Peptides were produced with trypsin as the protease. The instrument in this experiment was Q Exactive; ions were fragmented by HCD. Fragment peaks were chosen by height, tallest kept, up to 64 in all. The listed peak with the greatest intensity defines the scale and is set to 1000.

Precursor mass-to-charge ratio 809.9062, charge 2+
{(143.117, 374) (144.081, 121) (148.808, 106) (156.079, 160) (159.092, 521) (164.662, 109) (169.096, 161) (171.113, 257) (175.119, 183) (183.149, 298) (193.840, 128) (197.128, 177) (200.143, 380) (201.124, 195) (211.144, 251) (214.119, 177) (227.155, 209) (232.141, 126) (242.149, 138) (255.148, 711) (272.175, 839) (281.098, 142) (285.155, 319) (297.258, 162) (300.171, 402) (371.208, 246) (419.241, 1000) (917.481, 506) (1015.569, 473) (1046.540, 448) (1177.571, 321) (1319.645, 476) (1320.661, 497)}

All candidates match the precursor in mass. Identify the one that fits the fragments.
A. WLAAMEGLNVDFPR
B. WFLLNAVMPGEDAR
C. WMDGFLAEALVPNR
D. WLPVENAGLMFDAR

The peptide is WLAAMEGLNVDFPR (A). Matched b and y ion counts: 8 for A, 1 for B, 1 for C and 3 for D.

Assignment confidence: confident
Peak assignments: int. GL-CO = 143.117; imm(W) = 159.092; int. GL = 171.113; y1 = 175.119; int. NV = 214.119; y2-NH3 = 255.148; y2 = 272.175; int. GLN = 285.155; b2 = 300.171; b3 = 371.208; y3 = 419.241; y8 = 917.481; y10 = 1177.571; y12 = 1319.645